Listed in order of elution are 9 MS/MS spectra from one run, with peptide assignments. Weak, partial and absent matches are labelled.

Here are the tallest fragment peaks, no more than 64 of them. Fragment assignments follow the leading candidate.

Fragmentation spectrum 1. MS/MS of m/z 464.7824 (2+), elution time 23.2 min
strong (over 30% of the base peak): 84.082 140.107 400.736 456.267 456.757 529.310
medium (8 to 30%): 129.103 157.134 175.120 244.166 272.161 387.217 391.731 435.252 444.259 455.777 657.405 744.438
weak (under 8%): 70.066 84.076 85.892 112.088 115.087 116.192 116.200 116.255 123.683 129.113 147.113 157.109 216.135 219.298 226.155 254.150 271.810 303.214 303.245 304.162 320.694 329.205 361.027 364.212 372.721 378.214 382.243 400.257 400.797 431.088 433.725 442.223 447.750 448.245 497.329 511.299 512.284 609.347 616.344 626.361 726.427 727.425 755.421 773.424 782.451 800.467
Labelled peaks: nothing assigned
Best match: no reliable match
Precursor neutral mass: 927.550 Da

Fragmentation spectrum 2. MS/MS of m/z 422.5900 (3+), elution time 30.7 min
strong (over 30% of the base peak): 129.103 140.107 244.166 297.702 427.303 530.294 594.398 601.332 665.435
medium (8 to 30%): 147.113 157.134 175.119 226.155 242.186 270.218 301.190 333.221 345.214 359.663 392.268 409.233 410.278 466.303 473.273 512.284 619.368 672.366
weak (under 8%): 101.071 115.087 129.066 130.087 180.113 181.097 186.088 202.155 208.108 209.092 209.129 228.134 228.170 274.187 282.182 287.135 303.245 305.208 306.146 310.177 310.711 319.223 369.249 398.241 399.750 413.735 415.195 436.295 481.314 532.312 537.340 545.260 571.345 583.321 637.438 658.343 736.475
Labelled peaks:
- 147.113: y(1) +K
- 244.166: y(2) +P
- 345.214: y(3) +T
- 473.273: y(5) +GA
- 530.294: y(6) +G
- 601.332: y(7) +A
- 672.366: y(8) +A
- 282.182: b(2) +K[+56.0262]P
- 410.278: b(3) +K
- 594.398: b(4) +K[+56.0262]
- 297.702: b(4)++
- 665.435: b(5) +A
- 333.221: b(5)++
- 736.475: b(6) +A
- 129.103: y(1)-H2O
- 130.087: y(1)-NH3
- 226.155: y(2)-H2O
- 398.241: y(4)-H2O
- 228.134: y(5)-H2O++
- 512.284: y(6)-H2O
- 583.321: y(7)-H2O
- 532.312: y(11)-H2O++
- 392.268: b(3)-H2O
- 157.134: a(1)
- 637.438: a(5)
- 101.071: int(AG-CO)
- 129.066: int(AG)
- 186.088: int(AGG)
- 287.135: int(GGAT)
- 481.314: int(PKK[+56.0262]A)
Best match: K[+56.0262]PKK[+56.0262]AAGGATPK
Certainty: moderate
Competing matches: KPK[+56.0262]K[+56.0262]AAGGATPK (very low)
Positional isomers that this scan does not fully resolve.
Protein match: Histone H1.2 (H1-2, P16403); Precursor neutral mass: 1264.748 Da

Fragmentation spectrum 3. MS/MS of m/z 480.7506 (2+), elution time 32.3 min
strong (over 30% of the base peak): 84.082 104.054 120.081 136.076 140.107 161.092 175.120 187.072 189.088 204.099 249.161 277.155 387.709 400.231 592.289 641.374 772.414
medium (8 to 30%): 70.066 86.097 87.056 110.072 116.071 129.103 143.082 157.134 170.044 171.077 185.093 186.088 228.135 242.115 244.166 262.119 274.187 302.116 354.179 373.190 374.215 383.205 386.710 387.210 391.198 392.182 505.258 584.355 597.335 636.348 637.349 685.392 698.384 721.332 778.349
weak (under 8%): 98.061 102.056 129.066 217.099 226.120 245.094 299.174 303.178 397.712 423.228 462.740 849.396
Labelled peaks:
- 175.120: y(1) +R
- 303.178: y(2) +Q
- 400.231: y(3) +P
- 584.355: y(4) +K[+56.0262]
- 641.374: y(5) +G
- 772.414: y(6) +M
- 386.710: y(6)++
- 189.088: b(2) +ST
- 383.205: y(3)-NH3
- 171.077: b(2)-H2O
- 302.116: b(3)-H2O
- 161.092: a(2)
- 373.190: int(MGK[+56.0262])
- 70.066: imm(P)
- 104.054: imm(M)
Best match: STMGK[+56.0262]PQR
Certainty: high
Calculated mass: 959.4859 Da; Intensity explained: 35%; Protein match: Large ribosomal subunit protein uL1 (RPL10A, P62906); Precursor neutral mass: 959.487 Da

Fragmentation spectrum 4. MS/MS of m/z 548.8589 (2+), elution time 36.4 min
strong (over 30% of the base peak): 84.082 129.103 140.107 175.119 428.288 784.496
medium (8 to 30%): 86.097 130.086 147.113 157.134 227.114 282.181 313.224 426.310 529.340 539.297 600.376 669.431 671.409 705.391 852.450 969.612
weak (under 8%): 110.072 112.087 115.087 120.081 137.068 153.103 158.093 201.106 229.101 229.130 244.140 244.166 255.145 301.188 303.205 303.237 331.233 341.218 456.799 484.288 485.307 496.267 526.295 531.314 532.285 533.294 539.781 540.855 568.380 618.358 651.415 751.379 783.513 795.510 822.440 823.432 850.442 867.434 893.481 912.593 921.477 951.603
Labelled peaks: nothing assigned
Best match: unassigned
Precursor neutral mass: 1095.703 Da

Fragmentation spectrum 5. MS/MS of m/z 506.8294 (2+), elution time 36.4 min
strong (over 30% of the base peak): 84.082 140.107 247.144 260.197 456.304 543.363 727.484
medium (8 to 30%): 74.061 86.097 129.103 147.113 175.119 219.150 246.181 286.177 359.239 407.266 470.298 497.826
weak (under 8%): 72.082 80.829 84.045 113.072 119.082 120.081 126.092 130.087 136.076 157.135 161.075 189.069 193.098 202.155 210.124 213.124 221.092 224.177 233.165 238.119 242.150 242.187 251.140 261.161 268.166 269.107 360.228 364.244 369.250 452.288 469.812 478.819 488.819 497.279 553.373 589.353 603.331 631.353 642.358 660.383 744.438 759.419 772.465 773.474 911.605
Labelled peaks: nothing assigned
Best match: no confident match
Precursor neutral mass: 1011.644 Da

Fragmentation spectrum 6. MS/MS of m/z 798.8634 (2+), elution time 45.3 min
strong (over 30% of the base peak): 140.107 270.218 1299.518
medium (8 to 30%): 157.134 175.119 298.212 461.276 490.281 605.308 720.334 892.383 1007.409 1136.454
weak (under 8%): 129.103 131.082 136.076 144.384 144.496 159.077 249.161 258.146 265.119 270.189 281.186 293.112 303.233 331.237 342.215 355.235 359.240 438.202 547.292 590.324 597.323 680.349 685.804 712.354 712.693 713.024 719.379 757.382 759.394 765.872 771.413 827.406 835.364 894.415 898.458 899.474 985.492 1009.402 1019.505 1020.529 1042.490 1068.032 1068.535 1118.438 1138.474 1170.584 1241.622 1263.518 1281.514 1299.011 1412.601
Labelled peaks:
- 175.119: y(1) +R
- 359.240: y(2) +K[+56.0262]
- 490.281: y(3) +M
- 605.308: y(4) +D
- 720.334: y(5) +D
- 835.364: y(6) +D
- 892.383: y(7) +G
- 1007.409: y(8) +D
- 1136.454: y(9) +E
- 1299.518: y(10) +Y
- 1412.601: y(11) +I
- 298.212: b(2) +K[+56.0262]I
- 461.276: b(3) +Y
- 590.324: b(4) +E
- 342.215: y(2)-NH3
- 1118.438: y(9)-H2O
- 1281.514: y(10)-H2O
- 281.186: b(2)-NH3
- 157.134: a(1)
- 270.218: a(2)
- 265.119: int(YE-CO)
- 293.112: int(YE)
- 136.076: imm(Y)
Best match: K[+56.0262]IYEDGDDDMK[+56.0262]R
Certainty: high
Calculated mass: 1595.7137 Da; Intensity explained: 71%; Protein match: Calcyclin-binding protein (CACYBP, Q9HB71); Precursor neutral mass: 1595.712 Da

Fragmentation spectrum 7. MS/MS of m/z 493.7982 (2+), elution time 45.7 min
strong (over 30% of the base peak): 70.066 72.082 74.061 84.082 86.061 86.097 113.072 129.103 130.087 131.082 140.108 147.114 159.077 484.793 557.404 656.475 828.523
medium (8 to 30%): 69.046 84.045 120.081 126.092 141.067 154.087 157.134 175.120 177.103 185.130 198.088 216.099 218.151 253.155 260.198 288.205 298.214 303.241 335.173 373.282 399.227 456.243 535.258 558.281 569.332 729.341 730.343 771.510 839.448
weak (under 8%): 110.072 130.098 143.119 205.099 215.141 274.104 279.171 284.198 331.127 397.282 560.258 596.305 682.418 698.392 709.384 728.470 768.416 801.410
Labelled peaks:
- 147.114: y(1) +K
- 260.198: y(2) +L
- 373.282: y(3) +L
- 557.404: y(4) +K[+56.0262]
- 656.475: y(5) +V
- 828.523: y(7) +GD
- 159.077: b(2) +GT
- 216.099: b(3) +G
- 331.127: b(4) +D
- 129.103: y(1)-H2O
- 130.087: y(1)-NH3
- 141.067: b(2)-H2O
- 198.088: b(3)-H2O
- 596.305: b(6)-H2O
- 131.082: a(2)
- 484.793: p-H2O++
- 274.104: int(TGD)
- 284.198: int(VK[+56.0262])
- 298.214: int(K[+56.0262]L)
- 397.282: int(VK[+56.0262]L)
- 399.227: int(DVK[+56.0262])
- 72.082: imm(V)
- 74.061: imm(T)
- 84.082: imm(K-NH3)
- 86.097: imm(L/I)
Best match: GTGDVK[+56.0262]LLK
Certainty: high
Calculated mass: 985.5808 Da; Intensity explained: 58%; Protein match: Ran-specific GTPase-activating protein (RANBP1, P43487); Precursor neutral mass: 985.582 Da

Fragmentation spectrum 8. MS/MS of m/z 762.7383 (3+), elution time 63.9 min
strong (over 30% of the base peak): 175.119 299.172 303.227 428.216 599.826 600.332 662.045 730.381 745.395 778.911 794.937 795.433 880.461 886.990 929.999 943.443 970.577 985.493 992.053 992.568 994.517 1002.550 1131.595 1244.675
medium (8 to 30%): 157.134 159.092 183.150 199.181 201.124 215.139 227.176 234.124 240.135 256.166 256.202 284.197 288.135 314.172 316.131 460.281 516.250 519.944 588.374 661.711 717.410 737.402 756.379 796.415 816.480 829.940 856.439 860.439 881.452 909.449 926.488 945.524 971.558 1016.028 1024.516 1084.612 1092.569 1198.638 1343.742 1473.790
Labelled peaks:
- 460.281: y(4)
- 588.374: y(5) +K
- 717.410: y(6) +E
- 816.480: y(7) +V
- 945.524: y(8) +E
- 1002.550: y(9) +G
- 1131.595: y(10) +E
- 1244.675: y(11) +L
- 1343.742: y(12) +V
- 829.940: y(14)++ +WE
- 880.461: y(15)++ +T
- 929.999: y(16)++ +V
- 994.517: y(17)++ +E
- 299.172: b(2) +NK[+56.0262]
- 428.216: b(3) +E
- 943.443: b(7)
- 1024.516: b(8)-H2O
- 314.172: int(EAL)
- 516.250: int(EVTW)
- 159.092: imm(W)
Best match: NK[+56.0262]EVTWEVLEGEVEKEALK
Certainty: high
Calculated mass: 2285.1791 Da; Intensity explained: 37%; Protein match: Lupus La protein (SSB, P05455); Precursor neutral mass: 2285.193 Da

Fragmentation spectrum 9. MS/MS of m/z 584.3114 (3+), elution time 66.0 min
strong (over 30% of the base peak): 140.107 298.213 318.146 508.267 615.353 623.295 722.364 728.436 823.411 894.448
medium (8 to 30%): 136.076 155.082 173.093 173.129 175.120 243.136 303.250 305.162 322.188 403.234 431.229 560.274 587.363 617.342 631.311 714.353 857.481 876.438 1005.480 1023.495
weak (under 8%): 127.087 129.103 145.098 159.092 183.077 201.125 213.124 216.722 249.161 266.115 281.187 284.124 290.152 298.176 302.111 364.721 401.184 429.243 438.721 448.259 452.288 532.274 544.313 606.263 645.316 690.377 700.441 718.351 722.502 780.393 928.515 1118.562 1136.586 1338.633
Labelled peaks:
- 175.120: y(1) +R
- 322.188: y(2) +F
- 508.267: y(3) +W
- 623.295: y(4) +D
- 722.364: y(5) +V
- 823.411: y(6) +T
- 894.448: y(7) +A
- 1023.495: y(8) +E
- 1136.586: y(9) +L
- 298.213: b(2) +LK[+56.0262]
- 452.288: b(4) +PG
- 615.353: b(5) +Y
- 728.436: b(6) +L
- 364.721: b(6)++
- 857.481: b(7) +E
- 429.243: b(7)++
- 928.515: b(8) +A
- 305.162: y(2)-NH3
- 606.263: y(4)-NH3
- 876.438: y(7)-H2O
- 438.721: y(7)-H2O++
- 1005.480: y(8)-H2O
- 1118.562: y(9)-H2O
- 560.274: y(9)-NH3++
- 718.351: y(12)-H2O++
- 281.187: b(2)-NH3
- 780.393: b(13)-NH3++
- 700.441: a(6)
- 127.087: int(PG-CO)
- 145.098: int(AT-CO)
- 155.082: int(PG)
- 173.093: int(AT)
- 173.129: int(TV-CO)
- 201.125: int(TV)
- 243.136: int(LE)
- 318.146: int(PGY)
- 401.184: int(VDW)
- 431.229: int(PGYL)
- 631.311: int(PGYLEA)
- 136.076: imm(Y)
- 159.092: imm(W)
Best match: LK[+56.0262]PGYLEATVDWFR
Certainty: low
Precursor neutral mass: 1749.912 Da

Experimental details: The sample derives from Homo sapiens. The study asks how pediatric glioma histone H3.3 mutations (K27M, G34R, G34V) affect histone modifications alongside aberrant DNA repair. U2OS cells expressing SNAP-tagged wild-type or mutant H3.3 were extracted, and histone bands were profiled for post-translational modifications by label-free LC-MS/MS, with solvent blanks included. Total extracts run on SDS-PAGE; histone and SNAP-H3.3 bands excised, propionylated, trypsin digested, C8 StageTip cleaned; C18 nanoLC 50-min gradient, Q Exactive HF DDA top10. The sample: strain: U2OS; material: cells (histone gel bands from total extract). The peptides result from digestion with trypsin. Spectra were acquired by HCD fragmentation; the instrument was Q Exactive HF.